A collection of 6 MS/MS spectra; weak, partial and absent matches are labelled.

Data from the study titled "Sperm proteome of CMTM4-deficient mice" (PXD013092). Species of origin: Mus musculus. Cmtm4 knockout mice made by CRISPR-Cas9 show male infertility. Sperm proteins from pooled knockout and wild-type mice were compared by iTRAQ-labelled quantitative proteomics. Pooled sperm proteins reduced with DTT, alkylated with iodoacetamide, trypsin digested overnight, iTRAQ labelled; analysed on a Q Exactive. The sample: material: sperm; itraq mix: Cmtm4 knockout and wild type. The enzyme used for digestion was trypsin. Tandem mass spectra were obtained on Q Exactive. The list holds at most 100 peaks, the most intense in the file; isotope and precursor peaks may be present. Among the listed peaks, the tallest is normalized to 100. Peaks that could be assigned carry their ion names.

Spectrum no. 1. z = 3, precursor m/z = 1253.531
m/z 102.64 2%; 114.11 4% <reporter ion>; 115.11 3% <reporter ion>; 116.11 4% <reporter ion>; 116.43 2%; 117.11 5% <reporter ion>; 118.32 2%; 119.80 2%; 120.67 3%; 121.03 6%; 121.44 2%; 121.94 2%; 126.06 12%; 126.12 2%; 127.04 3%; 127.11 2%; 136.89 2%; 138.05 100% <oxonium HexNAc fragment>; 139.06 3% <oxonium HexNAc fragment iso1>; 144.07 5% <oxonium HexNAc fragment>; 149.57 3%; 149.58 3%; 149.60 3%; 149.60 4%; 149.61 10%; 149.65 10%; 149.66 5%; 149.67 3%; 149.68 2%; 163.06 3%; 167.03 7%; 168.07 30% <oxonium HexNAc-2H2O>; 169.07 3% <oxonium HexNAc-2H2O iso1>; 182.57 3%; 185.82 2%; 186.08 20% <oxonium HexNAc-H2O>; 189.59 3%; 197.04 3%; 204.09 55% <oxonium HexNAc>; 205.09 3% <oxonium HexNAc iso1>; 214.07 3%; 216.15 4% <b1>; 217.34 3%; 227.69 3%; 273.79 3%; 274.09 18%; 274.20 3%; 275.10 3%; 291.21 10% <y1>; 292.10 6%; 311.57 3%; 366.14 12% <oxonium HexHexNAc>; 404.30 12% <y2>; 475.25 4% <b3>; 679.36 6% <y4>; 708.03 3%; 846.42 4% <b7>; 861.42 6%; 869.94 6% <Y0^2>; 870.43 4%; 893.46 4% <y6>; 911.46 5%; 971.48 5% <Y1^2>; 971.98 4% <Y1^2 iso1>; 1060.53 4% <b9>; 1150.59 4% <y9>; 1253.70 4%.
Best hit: (+144.10)-AVC(+57.02)NGSLVDC(+57.02)DLK(+144.10) plus an N-glycan near 2020 Da; its composition is open
Match probability: 90%
Also possible: nothing close

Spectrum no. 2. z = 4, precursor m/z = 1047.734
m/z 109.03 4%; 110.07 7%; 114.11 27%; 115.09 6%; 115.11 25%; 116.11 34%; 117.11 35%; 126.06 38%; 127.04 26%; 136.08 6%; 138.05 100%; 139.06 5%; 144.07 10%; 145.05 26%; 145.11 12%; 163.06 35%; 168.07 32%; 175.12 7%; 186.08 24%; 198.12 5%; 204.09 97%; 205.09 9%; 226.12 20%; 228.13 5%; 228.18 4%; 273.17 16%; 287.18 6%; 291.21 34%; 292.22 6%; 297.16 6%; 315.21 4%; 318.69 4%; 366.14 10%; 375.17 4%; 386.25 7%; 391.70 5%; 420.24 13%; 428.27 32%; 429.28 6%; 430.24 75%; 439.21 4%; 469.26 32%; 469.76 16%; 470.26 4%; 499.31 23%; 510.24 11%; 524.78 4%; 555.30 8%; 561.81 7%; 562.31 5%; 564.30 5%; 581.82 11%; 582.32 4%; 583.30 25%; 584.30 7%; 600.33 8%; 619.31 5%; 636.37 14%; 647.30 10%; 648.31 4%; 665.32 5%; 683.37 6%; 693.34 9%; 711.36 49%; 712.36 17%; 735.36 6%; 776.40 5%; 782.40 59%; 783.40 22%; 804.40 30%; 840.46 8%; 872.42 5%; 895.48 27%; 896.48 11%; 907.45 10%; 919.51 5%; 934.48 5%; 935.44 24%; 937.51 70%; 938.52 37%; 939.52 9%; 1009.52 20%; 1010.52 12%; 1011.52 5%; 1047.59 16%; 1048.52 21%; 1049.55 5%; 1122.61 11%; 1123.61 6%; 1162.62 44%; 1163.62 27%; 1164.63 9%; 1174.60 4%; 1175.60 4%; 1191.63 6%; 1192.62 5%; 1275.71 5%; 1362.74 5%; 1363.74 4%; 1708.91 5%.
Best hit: unknown

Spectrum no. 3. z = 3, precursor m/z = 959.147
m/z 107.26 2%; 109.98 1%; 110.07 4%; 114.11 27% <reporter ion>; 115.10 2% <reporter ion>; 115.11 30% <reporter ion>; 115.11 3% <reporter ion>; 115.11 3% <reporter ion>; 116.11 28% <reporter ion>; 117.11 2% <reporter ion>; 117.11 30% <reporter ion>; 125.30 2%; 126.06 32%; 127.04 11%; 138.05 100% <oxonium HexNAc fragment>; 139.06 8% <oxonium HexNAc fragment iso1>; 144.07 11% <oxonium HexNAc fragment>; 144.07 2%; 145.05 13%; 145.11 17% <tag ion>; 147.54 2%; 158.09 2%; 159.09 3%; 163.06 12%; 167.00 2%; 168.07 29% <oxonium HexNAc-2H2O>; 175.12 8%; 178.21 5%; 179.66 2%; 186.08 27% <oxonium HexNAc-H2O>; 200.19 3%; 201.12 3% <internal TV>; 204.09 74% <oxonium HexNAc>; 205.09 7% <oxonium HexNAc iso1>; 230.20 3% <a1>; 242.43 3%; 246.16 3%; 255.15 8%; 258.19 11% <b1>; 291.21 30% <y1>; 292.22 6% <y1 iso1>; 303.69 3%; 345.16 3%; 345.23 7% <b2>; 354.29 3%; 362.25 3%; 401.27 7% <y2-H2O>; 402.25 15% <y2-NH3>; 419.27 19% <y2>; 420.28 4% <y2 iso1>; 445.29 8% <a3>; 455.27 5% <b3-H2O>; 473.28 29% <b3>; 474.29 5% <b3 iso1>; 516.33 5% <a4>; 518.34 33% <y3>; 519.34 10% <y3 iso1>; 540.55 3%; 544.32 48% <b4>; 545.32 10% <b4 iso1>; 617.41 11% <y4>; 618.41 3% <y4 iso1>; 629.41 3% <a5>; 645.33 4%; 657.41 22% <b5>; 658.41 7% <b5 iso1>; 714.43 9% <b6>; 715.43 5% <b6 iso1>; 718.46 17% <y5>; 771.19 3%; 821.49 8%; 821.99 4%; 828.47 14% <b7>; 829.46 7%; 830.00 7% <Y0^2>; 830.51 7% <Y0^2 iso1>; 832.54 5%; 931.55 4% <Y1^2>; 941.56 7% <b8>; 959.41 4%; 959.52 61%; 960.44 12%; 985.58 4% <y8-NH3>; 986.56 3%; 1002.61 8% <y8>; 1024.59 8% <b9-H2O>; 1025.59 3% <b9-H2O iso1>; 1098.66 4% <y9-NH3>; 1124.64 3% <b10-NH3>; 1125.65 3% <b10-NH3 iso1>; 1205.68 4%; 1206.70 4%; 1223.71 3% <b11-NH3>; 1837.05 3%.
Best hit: (+144.10)-LSQALGN(+1216.42)ITVVQK(+144.10)
Match probability: 90%
Also possible: nothing close
PTMs: an iTRAQ 4-plex tag on the N-terminus, an N-glycan of composition HexNAc2Hex5 on N7 and an iTRAQ 4-plex tag on K13 | Calculated monoisotopic mass: 2874.4199 Da | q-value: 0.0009 | Species: Mus musculus

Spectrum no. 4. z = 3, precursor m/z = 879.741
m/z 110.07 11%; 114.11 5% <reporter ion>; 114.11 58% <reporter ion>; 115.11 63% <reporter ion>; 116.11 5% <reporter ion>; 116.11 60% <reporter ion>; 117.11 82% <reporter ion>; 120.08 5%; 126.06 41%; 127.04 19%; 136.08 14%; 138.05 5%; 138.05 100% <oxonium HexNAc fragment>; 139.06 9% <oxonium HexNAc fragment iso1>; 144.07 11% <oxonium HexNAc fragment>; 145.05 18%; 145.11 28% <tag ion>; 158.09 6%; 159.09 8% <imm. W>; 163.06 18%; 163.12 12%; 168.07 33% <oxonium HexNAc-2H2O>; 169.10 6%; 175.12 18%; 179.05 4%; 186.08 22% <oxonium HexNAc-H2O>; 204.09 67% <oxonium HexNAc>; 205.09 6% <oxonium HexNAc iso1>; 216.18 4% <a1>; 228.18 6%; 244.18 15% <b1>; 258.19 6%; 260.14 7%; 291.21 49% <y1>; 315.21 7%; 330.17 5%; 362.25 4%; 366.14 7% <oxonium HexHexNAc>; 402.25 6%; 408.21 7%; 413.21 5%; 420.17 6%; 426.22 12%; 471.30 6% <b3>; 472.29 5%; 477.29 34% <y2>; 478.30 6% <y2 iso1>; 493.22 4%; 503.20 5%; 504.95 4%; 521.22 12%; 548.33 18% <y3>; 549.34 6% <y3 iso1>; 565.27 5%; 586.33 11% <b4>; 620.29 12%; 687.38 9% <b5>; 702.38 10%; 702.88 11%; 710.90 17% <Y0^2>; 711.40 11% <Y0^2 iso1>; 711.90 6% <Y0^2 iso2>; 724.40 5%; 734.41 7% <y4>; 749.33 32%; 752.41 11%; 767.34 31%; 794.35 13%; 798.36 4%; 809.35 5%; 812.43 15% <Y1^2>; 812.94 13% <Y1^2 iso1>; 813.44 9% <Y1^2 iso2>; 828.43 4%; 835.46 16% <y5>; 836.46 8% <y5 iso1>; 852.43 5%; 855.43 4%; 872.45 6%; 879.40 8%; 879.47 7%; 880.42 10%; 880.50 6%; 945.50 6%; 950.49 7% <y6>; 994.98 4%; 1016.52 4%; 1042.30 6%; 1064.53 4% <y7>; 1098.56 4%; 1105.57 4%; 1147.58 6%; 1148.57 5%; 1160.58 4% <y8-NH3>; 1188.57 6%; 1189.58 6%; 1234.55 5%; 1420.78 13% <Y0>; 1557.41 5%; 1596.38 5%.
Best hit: (+144.10)-VIN(+1216.42)DTWAWK(+144.10)
Match probability: 90%
Also possible: nothing close
PTMs: an iTRAQ 4-plex tag on the N-terminus, an N-glycan of composition HexNAc2Hex5 on N3 and an iTRAQ 4-plex tag on K9 | Calculated monoisotopic mass: 2636.1983 Da | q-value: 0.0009 | Species: Mus musculus

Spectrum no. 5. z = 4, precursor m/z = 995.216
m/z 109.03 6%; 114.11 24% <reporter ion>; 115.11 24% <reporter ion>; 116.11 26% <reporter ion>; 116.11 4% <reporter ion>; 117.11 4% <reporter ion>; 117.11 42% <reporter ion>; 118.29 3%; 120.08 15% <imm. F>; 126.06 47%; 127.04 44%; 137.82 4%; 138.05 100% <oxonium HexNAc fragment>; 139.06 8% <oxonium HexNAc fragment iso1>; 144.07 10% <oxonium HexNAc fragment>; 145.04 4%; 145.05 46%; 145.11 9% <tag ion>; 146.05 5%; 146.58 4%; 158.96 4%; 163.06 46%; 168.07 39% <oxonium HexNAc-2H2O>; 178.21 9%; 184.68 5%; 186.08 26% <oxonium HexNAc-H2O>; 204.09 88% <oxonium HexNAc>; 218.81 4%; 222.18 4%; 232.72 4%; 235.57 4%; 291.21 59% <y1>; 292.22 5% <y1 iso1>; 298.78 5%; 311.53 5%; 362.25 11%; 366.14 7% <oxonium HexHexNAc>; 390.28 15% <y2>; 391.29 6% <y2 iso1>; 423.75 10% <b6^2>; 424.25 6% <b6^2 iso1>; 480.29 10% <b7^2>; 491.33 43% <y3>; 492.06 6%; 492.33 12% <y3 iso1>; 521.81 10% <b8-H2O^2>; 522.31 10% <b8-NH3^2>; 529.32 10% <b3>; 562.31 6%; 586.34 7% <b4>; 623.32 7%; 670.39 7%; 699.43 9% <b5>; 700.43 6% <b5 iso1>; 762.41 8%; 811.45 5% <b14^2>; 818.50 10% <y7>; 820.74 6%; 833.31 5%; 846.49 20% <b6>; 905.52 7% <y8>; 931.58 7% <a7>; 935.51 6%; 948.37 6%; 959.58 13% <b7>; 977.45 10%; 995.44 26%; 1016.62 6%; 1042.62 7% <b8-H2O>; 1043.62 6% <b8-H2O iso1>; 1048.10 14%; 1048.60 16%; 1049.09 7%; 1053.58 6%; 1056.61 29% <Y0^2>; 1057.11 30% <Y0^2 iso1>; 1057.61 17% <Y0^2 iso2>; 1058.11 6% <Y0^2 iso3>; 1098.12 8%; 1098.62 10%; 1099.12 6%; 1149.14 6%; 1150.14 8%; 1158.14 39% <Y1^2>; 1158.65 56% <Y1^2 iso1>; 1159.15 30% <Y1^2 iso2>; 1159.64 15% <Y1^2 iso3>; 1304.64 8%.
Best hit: (+144.10)-RVEGLFLTFSGGN(+1864.63)VTVK(+144.10) via the M+1 peak
Match probability: 90%
Also possible: nothing close
PTMs: an iTRAQ 4-plex tag on the N-terminus, an N-glycan of composition HexNAc2Hex9 on N13 and an iTRAQ 4-plex tag on K17 | Calculated monoisotopic mass: 3975.8324 Da | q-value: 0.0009 | Species: Mus musculus

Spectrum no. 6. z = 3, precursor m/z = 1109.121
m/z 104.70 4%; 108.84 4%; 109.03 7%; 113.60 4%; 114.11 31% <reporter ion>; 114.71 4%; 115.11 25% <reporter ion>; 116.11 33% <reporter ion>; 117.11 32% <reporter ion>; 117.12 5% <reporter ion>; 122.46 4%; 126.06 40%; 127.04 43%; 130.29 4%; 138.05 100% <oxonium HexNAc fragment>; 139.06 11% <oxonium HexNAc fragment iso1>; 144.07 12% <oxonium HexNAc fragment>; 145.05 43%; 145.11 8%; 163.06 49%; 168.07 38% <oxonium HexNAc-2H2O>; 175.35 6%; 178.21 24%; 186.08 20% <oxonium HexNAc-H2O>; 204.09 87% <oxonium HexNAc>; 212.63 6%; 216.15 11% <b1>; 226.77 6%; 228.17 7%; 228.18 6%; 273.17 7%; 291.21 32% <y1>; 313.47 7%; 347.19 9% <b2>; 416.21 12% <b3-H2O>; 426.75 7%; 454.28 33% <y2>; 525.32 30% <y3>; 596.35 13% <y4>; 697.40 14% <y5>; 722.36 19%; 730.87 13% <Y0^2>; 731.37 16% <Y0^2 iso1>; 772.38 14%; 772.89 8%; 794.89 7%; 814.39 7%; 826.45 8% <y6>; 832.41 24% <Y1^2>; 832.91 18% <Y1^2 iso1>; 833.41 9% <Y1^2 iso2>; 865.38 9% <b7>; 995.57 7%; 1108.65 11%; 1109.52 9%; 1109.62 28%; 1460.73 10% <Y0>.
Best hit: (+144.10)-AMSSN(+1864.63)ETAAYK(+144.10)
Match probability: 90%
Also possible: nothing close
PTMs: an iTRAQ 4-plex tag on the N-terminus, an N-glycan of composition HexNAc2Hex9 on N5 and an iTRAQ 4-plex tag on K11 | Calculated monoisotopic mass: 3324.3562 Da | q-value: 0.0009 | Species: Mus musculus